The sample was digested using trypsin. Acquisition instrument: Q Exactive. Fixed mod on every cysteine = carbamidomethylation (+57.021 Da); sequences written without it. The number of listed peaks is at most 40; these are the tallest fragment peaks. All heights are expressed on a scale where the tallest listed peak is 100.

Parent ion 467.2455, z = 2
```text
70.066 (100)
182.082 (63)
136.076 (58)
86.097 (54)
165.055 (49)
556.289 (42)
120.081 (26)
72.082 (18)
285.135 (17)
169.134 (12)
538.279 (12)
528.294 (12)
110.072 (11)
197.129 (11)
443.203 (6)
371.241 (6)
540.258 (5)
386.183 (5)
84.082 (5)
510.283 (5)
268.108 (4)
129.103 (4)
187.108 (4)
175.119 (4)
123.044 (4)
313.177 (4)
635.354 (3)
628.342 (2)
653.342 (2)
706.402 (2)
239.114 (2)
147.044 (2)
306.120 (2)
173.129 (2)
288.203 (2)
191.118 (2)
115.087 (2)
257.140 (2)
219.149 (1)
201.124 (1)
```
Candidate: FHTGLPVY, 99%
Molecular formula: C46H64N10O11 | Precursor error: +0.9 ppm | Share of listed intensity explained: 80% | Backbone bonds with an ion: 6 of 7 | Precursor neutral mass: 932.476 Da | Specificity: one end was not made by the enzyme
Identified fragments:
```text
70.066 (100) (immonium P)
182.082 (63) (y1)
136.076 (58) (immonium Y)
86.097 (54) (immonium L/I)
165.055 (49) (unknown)
556.289 (42) (b5)
120.081 (26) (immonium F)
72.082 (18) (immonium V)
285.135 (17) (b2)
169.134 (12) (PV-28 internal)
538.279 (12) (b5-18)
528.294 (12) (a5)
110.072 (11) (immonium H)
197.129 (11) (PV internal)
443.203 (6) (b4)
371.241 (6) (unknown)
540.258 (5) (unknown)
386.183 (5) (b3)
84.082 (5) (unknown)
510.283 (5) (unknown)
268.108 (4) (unknown)
129.103 (4) (unknown)
187.108 (4) (unknown)
175.119 (4) (unknown)
123.044 (4) (unknown)
313.177 (4) (unknown)
635.354 (3) (unknown)
628.342 (2) (unknown)
653.342 (2) (b6)
706.402 (2) (unknown)
239.114 (2) (HT internal)
147.044 (2) (unknown)
306.120 (2) (unknown)
173.129 (2) (unknown)
288.203 (2) (unknown)
191.118 (2) (unknown)
115.087 (2) (unknown)
257.140 (2) (a2)
219.149 (1) (unknown)
201.124 (1) (unknown)
```